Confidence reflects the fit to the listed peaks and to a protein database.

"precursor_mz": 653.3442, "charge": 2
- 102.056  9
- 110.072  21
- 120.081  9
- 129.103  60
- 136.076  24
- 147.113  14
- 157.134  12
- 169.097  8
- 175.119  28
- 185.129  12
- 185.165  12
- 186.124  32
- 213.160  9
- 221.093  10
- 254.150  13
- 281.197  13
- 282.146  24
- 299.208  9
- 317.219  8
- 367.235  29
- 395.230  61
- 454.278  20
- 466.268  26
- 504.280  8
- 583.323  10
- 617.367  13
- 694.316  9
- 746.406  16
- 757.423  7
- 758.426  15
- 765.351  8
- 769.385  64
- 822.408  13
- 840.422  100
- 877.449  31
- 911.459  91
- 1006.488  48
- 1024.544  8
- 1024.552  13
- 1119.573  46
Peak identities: y1 (147.113), y3 (317.219), y4 (454.278), y5 (583.323), y7 (769.385), y8 (840.422), y9 (911.459), y10 (1024.544), b3 (282.146), b4 (395.230), b5 (466.268), y1-18 (129.103), y3-18 (299.208), y8-18 (822.408), a3 (254.150), a4 (367.235), internal-LA-28 (157.134), internal-LA (185.129), internal-VL-28 (185.165), internal-VL (213.160), imm. E (102.056), imm. H (110.072)
Putative peptide: [-17.0265]-QAVLAAGEEHGLK
Assignment confidence: near certain
Alternatives: none
Mods: cyclisation to pyroglutamate on the N-terminus | Elemental formula: C57H92N16O19 | Calculated monoisotopic mass: 1304.6725 Da | Precursor mass error: +1.1 ppm | Intensity explained: 65% | Backbone bonds with an ion: 8 of 12 | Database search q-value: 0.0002 | Source protein: Glutamate--tRNA ligase (gltX, A0ABY3YZH6) | Position in protein: 434-446 | Precursor neutral mass: 1304.674 Da

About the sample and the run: The sample was taken from Streptomyces rimosus subsp. rimosus. Conditions of this sample: material: cells. Cleaved with trypsin. The instrument in this experiment was Q Exactive HF. Processing: isotope clusters collapsed and converted to charge 1; other peaks left as measured.